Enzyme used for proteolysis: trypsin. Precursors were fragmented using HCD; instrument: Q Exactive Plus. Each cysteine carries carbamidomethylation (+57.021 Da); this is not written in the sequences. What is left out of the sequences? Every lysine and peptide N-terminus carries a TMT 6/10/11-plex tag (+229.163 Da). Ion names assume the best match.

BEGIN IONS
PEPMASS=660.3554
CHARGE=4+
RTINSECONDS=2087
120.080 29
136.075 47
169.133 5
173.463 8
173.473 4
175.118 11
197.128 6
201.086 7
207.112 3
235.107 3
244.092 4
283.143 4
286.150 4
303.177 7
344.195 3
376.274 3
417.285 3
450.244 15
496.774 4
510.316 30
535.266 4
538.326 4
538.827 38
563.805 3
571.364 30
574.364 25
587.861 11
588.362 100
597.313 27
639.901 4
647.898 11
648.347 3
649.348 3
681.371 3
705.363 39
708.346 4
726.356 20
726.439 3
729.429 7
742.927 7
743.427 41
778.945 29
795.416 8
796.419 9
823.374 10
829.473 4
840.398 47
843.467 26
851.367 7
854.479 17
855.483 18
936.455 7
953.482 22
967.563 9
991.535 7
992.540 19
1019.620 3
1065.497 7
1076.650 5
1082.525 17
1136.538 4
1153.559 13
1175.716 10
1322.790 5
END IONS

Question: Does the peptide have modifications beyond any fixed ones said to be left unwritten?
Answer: No modifications to list.

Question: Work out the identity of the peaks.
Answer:
120.080,imm F
136.075,imm Y
175.118,y1
201.086,internal AE
207.112,internal YA-CO
235.107,internal YA
244.092,internal NE
286.150,y2-NH3
303.177,y2
417.285,b3(2+)
450.244,y3
510.316,b5(2+)
538.827,b6(2+)
588.362,b7(2+)
597.313,y4
708.346,y5-H2O
726.356,y5
743.427,b9(2+)
778.945,b10(2+)
823.374,y6-NH3
840.398,y6
843.467,b11(2+)
936.455,y7-NH3
953.482,y7
1019.620,b5
1065.497,y8-NH3
1076.650,b6
1082.525,y8
1136.538,y9-NH3
1153.559,y9
1175.716,b7
1322.790,b8

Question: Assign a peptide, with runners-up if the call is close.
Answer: KFVADGVFYAELNEFFQR [firm]

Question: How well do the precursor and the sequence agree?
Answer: Taking 660.3572 as the calculated m/z, the error equals -2.7 ppm.

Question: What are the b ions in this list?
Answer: b3, b5, b6, b7, b8, b9, b10 and b11.

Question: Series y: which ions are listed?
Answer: y1, y2, y3, y4, y5, y6, y7, y8 and y9.

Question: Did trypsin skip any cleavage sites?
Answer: The missed-cleavage count is 1, with no cut after K1.